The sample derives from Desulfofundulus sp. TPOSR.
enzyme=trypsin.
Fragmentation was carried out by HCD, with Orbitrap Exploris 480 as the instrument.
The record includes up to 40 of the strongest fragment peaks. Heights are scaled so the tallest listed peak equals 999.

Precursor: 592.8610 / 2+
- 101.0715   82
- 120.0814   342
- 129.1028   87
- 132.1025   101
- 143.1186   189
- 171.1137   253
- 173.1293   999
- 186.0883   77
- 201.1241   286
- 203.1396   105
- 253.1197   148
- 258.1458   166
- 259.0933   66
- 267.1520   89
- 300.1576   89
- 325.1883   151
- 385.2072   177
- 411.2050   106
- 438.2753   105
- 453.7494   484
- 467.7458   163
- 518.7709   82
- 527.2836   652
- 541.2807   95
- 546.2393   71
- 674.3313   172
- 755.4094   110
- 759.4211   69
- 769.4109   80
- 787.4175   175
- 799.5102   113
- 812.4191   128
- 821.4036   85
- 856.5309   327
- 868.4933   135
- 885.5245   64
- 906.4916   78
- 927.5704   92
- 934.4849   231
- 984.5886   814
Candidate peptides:
  TVGAGGGLNVVLK (likely)
Neutral mass: 1183.707 Da
Peak annotations: 799.5102 y8; 856.5309 y9 +G; 927.5704 y10 +A; 984.5886 y11 +G; 201.1241 b2 +TV; 258.1458 b3 +G; 129.1028 y1-H2O; 173.1293 a2; 186.0883 int(GAG)